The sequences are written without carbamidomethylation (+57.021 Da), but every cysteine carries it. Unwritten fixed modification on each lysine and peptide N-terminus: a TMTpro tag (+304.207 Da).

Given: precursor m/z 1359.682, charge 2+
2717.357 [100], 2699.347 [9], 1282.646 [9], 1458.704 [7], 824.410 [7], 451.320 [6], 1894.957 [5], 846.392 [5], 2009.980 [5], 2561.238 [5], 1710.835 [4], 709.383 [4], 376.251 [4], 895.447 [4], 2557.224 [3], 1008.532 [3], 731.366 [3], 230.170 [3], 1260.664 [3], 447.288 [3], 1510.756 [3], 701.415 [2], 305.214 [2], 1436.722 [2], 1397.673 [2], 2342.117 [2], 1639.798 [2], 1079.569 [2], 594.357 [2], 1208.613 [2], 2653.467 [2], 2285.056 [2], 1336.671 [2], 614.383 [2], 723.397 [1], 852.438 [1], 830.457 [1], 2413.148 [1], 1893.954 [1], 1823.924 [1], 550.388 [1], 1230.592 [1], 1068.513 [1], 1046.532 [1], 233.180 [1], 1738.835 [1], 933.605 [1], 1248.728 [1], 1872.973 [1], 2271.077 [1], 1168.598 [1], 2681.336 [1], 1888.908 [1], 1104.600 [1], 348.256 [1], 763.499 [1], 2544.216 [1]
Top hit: AAFDDAIAELDTLSEESYK with a sodium ion in place of a proton (+21.982 Da); the site is not settled, fairly high
From protein: 14-3-3 protein epsilon (Ywhae, P62260) | Residues: 197-215 | Precursor neutral mass: 2717.349 Da
Fragment matches:
mz,ion
305.214,whole tag
348.256,a1
376.251,b1
447.288,b2
451.320,y1
594.357,b3
614.383,y2
701.415,y3
709.383,b4
824.410,b5
830.457,y4
895.447,b6
1008.532,b7
1068.513,y6
1079.569,b8
1208.613,b9
1282.646,y8
1397.673,y9
1436.722,b11
1510.756,y10
1639.798,y11
1710.835,y12
1823.924,y13
1888.908,b15
1894.957,y14
2009.980,y15

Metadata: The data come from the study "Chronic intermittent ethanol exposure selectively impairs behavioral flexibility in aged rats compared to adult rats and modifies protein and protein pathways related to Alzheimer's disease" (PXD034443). The analysed material came from Rattus norvegicus. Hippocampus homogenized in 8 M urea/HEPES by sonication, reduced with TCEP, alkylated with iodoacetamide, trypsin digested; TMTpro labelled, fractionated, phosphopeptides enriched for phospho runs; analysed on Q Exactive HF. Conditions of this sample: material: hippocampus; time: young adult (8 weeks old at start); tmt mix: ethanol gavage and water gavage rats; fraction: 15. enzyme=trypsin. Acquired on Q Exactive HF.